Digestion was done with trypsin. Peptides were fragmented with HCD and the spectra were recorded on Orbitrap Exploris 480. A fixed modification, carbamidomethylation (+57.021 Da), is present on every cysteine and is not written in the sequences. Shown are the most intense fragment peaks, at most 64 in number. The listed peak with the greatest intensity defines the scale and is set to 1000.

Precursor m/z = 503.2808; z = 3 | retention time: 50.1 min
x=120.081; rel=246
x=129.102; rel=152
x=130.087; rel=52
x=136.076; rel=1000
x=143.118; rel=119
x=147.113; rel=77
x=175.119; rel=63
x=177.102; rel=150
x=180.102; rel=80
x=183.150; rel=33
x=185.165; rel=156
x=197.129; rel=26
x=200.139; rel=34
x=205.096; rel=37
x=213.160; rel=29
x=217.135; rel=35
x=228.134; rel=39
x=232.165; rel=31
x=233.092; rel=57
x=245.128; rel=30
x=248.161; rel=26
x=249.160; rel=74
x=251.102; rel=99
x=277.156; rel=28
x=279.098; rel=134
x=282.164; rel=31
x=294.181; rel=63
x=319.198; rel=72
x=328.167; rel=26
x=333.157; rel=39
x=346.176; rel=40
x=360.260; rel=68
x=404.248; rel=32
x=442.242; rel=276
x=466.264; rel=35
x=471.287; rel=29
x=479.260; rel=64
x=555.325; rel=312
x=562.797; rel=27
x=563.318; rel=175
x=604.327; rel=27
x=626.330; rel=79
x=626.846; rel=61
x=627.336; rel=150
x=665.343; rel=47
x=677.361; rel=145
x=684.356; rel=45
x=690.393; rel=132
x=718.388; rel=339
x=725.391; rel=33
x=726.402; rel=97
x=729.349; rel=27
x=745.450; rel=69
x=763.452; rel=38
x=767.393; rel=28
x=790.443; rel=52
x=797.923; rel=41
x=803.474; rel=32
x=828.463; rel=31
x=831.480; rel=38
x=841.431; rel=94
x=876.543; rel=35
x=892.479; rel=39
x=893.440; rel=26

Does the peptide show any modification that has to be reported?
No.

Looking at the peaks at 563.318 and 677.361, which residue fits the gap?
Between the peaks lies a gap of 114.043, matching asparagine (N), for which the residue mass is 114.043.

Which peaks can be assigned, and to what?
y1 at 147.113, y3 at 319.198, y4 at 466.264, y5 at 563.318, y5++ at 282.164, y6 at 677.361, y7 at 790.443, b4 at 442.242, b5 at 555.325, b6 at 718.388, b7 at 831.480, y1-H2O at 129.102, y1-NH3 at 130.087, y2-H2O at 200.139, b2-NH3++ at 120.081, a6 at 690.393, a7 at 803.474, internal PF-CO at 217.135, internal IN at 228.134, internal PF at 245.128, internal LY-CO at 249.160, internal LY at 277.156, internal PFT-H2O at 328.167, internal PFT at 346.176, imm(Y) at 136.076

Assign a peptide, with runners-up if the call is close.
RVADLYINPFTAK (0.99)

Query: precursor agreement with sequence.
Calculation gives m/z 503.2804, hence an error of +0.7 ppm.

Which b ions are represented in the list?
b4, b5, b6 and b7.

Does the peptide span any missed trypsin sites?
It contains 1, located after R1.

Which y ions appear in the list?
y1, y3, y4, y5, y6 and y7.